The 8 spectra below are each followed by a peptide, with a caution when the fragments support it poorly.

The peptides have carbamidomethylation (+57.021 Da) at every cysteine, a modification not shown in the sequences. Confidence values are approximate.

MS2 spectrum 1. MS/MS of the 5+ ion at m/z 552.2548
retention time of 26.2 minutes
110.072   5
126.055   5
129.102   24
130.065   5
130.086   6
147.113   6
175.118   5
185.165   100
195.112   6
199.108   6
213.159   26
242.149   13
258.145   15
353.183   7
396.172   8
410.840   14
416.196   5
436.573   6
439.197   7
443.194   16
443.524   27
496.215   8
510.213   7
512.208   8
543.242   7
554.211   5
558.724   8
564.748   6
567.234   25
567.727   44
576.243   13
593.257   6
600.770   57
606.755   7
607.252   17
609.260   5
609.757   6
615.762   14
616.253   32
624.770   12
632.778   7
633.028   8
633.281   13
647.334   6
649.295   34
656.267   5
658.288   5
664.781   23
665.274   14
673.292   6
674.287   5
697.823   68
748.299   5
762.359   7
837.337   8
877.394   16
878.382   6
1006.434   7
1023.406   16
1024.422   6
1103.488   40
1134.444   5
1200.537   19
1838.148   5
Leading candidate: (ac)-IQWCTHHKDDPPPPEDDENKEK (fairly high)
Modifications: acetylation on the N-terminus
Mass error: +8.7 ppm
Share of listed intensity explained: 37%
Source protein: S-phase kinase-associated protein 1 (SKP1, P63208)
Taxon: Homo sapiens
Marked peaks: 110.07: imm. H | 129.10: y(1)-H2O | 130.09: y(1)-NH3 | 147.11: y(1) | 258.15: y(2)-H2O | 439.20: y(7)^2 | 496.22: int. HKDD | 543.24: y(9)-H2O^2 | 554.21: int. PPEDD | 600.77: y(10)^2 | 647.33: y(5) | 649.30: y(11)^2 | 673.29: b(10)-H2O^2 | 697.82: y(12)^2 | 762.36: y(6) | 877.39: y(7) | 1006.43: y(8) | 1103.49: y(9) | 1200.54: y(10)

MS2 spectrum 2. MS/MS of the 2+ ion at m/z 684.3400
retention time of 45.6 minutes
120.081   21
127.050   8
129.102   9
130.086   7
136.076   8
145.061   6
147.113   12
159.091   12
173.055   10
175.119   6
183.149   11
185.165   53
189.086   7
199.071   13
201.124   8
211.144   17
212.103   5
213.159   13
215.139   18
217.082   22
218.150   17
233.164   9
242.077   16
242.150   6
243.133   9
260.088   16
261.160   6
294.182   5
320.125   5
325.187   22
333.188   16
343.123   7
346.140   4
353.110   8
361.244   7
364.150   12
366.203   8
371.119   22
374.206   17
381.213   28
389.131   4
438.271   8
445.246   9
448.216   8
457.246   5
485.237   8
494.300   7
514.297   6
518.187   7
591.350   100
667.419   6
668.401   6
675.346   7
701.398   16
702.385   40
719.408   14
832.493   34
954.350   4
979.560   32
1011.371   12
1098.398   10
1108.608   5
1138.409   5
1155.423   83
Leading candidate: GDSEFLQPLYAK (fairly high)
Modifications: none
Mass error: -8.4 ppm
Share of listed intensity explained: 60%
Source protein: Delta-sarcoglycan (SGCD, Q92629)
Taxon: Homo sapiens
Marked peaks: 120.08: imm. F | 129.10: y(1)-H2O | 130.09: y(1)-NH3 | 136.08: imm. Y | 145.06: a(2) | 147.11: y(1) | 173.06: b(2) | 183.15: int. PL-CO | 189.09: int. SE-CO | 199.07: int. SE-H2O | 201.12: y(2)-NH3 | 211.14: int. PL | 217.08: int. SE | 218.15: y(2) | 233.16: int. FL-CO | 242.08: b(3)-H2O | 242.15: int. LQ | 260.09: b(3) | 261.16: int. FL | 346.14: int. SEF-H2O | 364.15: int. SEF | 371.12: b(4)-H2O | 374.21: int. PLY | 381.21: y(3) | 389.13: b(4) | 445.25: int. PLYA | 494.30: y(4) | 518.19: b(5)-H2O | 591.35: y(5) | 675.35: precursor-H2O^2 | 702.39: y(6)-NH3 | 719.41: y(6) | 832.49: y(7) | 979.56: y(8) | 1108.61: y(9)

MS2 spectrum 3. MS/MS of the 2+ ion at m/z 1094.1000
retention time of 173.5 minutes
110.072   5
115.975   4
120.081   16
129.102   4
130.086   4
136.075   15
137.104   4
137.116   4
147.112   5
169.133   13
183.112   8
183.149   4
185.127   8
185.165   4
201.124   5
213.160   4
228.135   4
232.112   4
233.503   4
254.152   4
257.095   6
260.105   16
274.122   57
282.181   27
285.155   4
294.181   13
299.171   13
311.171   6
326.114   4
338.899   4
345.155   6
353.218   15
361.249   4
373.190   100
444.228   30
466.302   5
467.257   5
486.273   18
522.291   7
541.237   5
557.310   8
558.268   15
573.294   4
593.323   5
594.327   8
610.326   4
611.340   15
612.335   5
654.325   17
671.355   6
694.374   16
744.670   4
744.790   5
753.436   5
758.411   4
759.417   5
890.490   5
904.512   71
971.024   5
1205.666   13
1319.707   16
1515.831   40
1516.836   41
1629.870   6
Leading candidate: ICVIANPVNSTIPITAEVFK isolated at M+1 (fairly high)
Modifications: only the fixed ones
Share of listed intensity explained: 73%
Source protein: Malate dehydrogenase, mitochondrial (MDH2, P40926)
Taxon: Homo sapiens
Marked peaks: 120.08: imm. F | 129.10: y(1)-H2O | 130.09: y(1)-NH3 | 147.11: y(1) | 185.13: int. IA | 185.17: int. VI-CO | 213.16: int. VI | 232.11: int. CV-CO | 260.11: int. CV | 274.12: b(2) | 294.18: y(2) | 299.17: int. IAN | 311.17: int. NPV | 373.19: b(3) | 444.23: int. CVIA | 486.27: b(4) | 522.29: y(4) | 557.31: b(5) | 593.32: y(5) | 594.33: y(5)+i | 611.34: int. PITAEV | 612.34: int. PVNSTI | 654.33: b(6)-NH3 | 671.36: b(6) | 694.37: y(6) | 904.51: y(8) | 1205.67: y(11) | 1319.71: y(12) | 1515.83: y(14) | 1516.84: y(14)+i | 1629.87: y(15)

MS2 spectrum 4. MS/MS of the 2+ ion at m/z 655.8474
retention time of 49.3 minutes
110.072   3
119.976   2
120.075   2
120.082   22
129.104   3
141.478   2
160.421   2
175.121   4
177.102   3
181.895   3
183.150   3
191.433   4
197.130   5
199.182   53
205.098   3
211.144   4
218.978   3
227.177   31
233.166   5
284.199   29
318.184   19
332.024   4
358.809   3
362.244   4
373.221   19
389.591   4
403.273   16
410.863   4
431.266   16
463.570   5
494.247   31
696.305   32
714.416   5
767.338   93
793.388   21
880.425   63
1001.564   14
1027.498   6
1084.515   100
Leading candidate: ILGFIASDMTSR (high)
Modifications: none
Mass error: +7.8 ppm
Share of listed intensity explained: 81%
Marked peaks: 120.08: imm. F | 175.12: y(1) | 177.10: int. GF-CO | 199.18: a(2) | 205.10: int. GF | 227.18: b(2) | 284.20: b(3) | 318.18: int. LGF | 403.27: a(4) | 431.27: b(4) | 494.25: y(4) | 696.31: y(6) | 767.34: y(7) | 880.43: y(8) | 1027.50: y(9) | 1084.52: y(10)

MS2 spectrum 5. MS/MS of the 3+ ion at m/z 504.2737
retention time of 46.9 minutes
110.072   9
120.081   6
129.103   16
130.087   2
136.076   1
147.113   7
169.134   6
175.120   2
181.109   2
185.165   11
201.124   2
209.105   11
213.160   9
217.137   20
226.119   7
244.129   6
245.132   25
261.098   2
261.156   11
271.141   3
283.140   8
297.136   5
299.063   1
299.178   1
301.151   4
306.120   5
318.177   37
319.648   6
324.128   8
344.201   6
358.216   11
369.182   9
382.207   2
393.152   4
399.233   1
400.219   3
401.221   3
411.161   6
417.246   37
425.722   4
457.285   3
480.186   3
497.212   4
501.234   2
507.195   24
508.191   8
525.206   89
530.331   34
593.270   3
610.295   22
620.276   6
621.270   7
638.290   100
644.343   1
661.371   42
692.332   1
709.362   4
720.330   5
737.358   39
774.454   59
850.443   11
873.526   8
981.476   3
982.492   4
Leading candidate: HADSNIVIMLVGNK (high)
Modifications: none
Mass error: +1.3 ppm
Share of listed intensity explained: 92%
Marked peaks: 110.07: imm. H | 129.10: y(1)-H2O | 130.09: y(1)-NH3 | 147.11: y(1) | 181.11: a(2) | 185.17: int. IV-CO | 209.11: b(2) | 213.16: int. IV | 217.14: int. IM-CO | 244.13: y(2)-NH3 | 245.13: int. IM | 261.16: y(2) | 271.14: int. VGN | 301.15: y(3)-NH3 | 306.12: b(3)-H2O | 318.18: y(3) | 319.65: b(6)^2 | 324.13: b(3) | 344.20: int. VIM | 358.22: int. IML | 369.18: b(7)^2 | 393.15: b(4)-H2O | 399.23: y(4)-H2O | 400.22: y(4)-NH3 | 401.22: int. MLVG | 411.16: b(4) | 417.25: y(4) | 425.72: b(8)^2 | 457.29: int. IVIM | 497.21: a(5) | 507.20: b(5)-H2O | 525.21: b(5) | 530.33: y(5) | 610.30: a(6) | 620.28: b(6)-H2O | 621.27: b(6)-NH3 | 638.29: b(6) | 644.34: y(6)-NH3 | 661.37: y(6) | 709.36: a(7) | 720.33: b(7)-NH3 | 737.36: b(7) | 774.45: y(7) | 850.44: b(8) | 873.53: y(8) | 981.48: b(9)

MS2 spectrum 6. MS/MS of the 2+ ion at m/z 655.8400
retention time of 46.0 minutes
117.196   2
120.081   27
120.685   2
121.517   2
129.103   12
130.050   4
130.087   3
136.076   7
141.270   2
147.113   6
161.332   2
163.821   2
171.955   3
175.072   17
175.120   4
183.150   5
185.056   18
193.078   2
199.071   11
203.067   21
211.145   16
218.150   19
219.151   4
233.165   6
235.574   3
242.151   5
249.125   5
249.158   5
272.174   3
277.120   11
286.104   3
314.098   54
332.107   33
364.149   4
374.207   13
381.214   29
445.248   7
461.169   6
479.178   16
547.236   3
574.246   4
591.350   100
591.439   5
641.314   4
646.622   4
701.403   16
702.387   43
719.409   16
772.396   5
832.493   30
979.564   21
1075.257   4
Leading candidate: DSEFLQPLYAK (fairly high)
Modifications: none
Mass error: +7.6 ppm
Share of listed intensity explained: 84%
Source protein: Delta-sarcoglycan (SGCD, Q92629)
Taxon: Homo sapiens
Marked peaks: 120.08: imm. F | 129.10: y(1)-H2O | 130.09: y(1)-NH3 | 136.08: imm. Y | 147.11: y(1) | 175.07: a(2) | 183.15: int. PL-CO | 185.06: b(2)-H2O | 203.07: b(2) | 211.15: int. PL | 218.15: y(2) | 242.15: int. LQ | 249.13: int. EF-CO | 277.12: int. EF | 314.10: b(3)-H2O | 332.11: b(3) | 364.15: int. SEF | 374.21: int. PLY | 381.21: y(3) | 445.25: int. PLYA | 461.17: b(4)-H2O | 479.18: b(4) | 574.25: b(5)-H2O | 591.35: y(5) | 702.39: y(6)-NH3 | 719.41: y(6) | 832.49: y(7) | 979.56: y(8)

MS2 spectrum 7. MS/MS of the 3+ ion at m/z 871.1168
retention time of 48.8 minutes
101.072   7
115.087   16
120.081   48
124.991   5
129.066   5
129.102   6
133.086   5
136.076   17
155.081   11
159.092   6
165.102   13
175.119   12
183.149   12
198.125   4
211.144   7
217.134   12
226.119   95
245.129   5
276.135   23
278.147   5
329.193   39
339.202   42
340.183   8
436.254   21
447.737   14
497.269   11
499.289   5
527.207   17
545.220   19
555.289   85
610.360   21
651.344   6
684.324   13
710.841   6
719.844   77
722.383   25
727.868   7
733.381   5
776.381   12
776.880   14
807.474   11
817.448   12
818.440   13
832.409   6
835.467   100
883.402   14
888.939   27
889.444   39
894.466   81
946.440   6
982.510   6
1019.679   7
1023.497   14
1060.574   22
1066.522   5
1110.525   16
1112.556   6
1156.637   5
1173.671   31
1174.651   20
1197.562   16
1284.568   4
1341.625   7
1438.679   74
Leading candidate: PQPLSQALPQLPGSSSEPLEPEPGR (high)
Modifications: none
Mass error: -0.1 ppm
Share of listed intensity explained: 78%
Source protein: Prolyl hydroxylase EGLN2 (EGLN2, Q96KS0)
Taxon: Homo sapiens
Marked peaks: 101.07: imm. Q | 155.08: int. PG | 165.10: y(3)^2 | 175.12: y(1) | 183.15: int. PL-CO | 198.13: a(2) | 211.14: int. PL | 226.12: b(2) | 278.15: y(5)^2 | 329.19: y(3) | 339.20: int. QPL | 340.18: int. EPL | 436.25: b(4) | 447.74: y(8)^2 | 497.27: int. PLSQA | 545.22: int. PGSSSE | 555.29: y(5) | 651.34: b(6) | 684.32: y(6) | 710.84: y(14)-H2O^2 | 719.84: y(14)^2 | 722.38: b(7) | 776.38: y(15)^2 | 776.88: y(15)^2+i | 807.47: a(8) | 817.45: b(8)-H2O | 818.44: b(8)-NH3 | 835.47: b(8) | 888.94: y(17)^2 | 889.44: y(17)^2+i | 894.47: y(8) | 1023.50: y(9) | 1060.57: b(10) | 1156.64: b(11)-NH3 | 1173.67: b(11) | 1197.56: y(11) | 1341.63: y(13) | 1438.68: y(14)

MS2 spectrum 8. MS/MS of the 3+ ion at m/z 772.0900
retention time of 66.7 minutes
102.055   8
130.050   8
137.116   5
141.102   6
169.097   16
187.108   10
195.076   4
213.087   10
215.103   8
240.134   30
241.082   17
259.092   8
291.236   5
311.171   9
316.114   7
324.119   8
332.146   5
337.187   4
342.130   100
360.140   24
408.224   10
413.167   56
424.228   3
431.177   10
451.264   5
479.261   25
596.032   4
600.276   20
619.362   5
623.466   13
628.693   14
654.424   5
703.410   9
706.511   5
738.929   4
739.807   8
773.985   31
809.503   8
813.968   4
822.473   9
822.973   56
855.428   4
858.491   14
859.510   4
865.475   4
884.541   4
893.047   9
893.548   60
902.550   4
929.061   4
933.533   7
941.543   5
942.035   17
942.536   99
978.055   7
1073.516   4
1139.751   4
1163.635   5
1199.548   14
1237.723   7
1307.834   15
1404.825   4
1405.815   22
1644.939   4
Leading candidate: (ac)-SETAPAAPAAAPPAEKAPVKKKAA (low) / EETARTLWALSERLIQERL (very low)
Marked peaks (best match): 102.06: a(1) | 130.05: b(1) | 240.13: int. APA | 241.08: b(2)-H2O | 259.09: b(2) | 311.17: int. APAA | 332.15: a(3) | 337.19: int. PAAP | 342.13: b(3)-H2O | 360.14: b(3) | 408.22: int. PAAPA | 413.17: b(4)-H2O | 431.18: b(4) | 479.26: int. PAAPAA

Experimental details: The sample derives from Homo sapiens. The spectra were recorded with HCD fragmentation.